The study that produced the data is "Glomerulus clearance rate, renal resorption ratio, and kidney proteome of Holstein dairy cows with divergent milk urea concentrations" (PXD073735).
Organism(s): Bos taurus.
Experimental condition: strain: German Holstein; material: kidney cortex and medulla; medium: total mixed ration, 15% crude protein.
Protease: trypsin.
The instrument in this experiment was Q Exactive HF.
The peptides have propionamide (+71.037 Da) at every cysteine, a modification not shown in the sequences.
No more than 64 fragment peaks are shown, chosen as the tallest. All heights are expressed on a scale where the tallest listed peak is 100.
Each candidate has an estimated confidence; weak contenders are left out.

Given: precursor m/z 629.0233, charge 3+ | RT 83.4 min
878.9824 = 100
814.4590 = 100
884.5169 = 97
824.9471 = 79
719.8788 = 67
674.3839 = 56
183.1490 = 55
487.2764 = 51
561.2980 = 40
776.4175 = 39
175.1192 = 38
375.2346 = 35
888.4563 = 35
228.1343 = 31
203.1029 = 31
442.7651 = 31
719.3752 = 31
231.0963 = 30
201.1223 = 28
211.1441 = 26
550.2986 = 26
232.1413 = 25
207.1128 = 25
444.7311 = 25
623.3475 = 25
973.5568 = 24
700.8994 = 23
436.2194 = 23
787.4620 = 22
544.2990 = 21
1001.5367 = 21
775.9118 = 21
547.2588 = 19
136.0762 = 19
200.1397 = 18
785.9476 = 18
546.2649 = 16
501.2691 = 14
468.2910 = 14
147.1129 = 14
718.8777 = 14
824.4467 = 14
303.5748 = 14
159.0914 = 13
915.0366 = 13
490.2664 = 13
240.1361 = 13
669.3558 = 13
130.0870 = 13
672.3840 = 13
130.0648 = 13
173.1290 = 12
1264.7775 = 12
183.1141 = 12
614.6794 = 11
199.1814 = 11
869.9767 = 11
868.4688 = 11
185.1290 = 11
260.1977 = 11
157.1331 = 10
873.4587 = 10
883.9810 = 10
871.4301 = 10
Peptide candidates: no confident match